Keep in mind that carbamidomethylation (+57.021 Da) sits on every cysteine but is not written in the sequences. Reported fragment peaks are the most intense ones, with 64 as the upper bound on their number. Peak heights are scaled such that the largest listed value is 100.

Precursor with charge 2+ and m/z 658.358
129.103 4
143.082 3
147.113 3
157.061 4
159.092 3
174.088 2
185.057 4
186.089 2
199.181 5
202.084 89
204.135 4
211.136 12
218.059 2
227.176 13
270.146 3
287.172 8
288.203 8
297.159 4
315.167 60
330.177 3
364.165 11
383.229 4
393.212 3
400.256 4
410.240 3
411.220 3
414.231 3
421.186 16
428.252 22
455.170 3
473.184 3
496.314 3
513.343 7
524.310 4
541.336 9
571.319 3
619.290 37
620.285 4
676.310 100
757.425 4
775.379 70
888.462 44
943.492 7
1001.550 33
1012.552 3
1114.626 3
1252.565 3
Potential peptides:
1. SNILLVGPTGCGK | 0.99
Modifications: only the fixed ones
Explained intensity: 88%
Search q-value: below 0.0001
From protein: ATP-dependent Clp protease ATP-binding subunit ClpX (clpX, Q9L7X5)
Location: 114-126
Taxon: Brucella abortus
Neutral mass: 1314.701 Da
Order taken from the database: S1-N2, P8-T9
Peak annotations: 129.103 y1-H2O; 147.113 y1; 174.088 a2; 185.057 b2-NH3; 199.181 int(IL-CO); 202.084 b2; 204.135 y2; 218.059 int(GC); 227.176 int(IL); 287.172 a3; 297.159 b3-H2O; 315.167 b3; 364.165 y3; 400.256 a4; 410.240 b4-H2O; 411.220 b4-NH3; 421.186 y4; 428.252 b4; 473.184 int(PTGCG); 513.343 a5; 524.310 b5-NH3; 541.336 b5; 619.290 y6; 676.310 y7; 775.379 y8; 888.462 y9; 1001.550 y10; 1114.626 y11

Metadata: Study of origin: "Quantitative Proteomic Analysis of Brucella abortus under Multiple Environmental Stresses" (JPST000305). Material from Brucella abortus was analysed. The sample: strain: 104-M; material: cells. Enzymatic digestion was performed using trypsin. The data come from Q Exactive.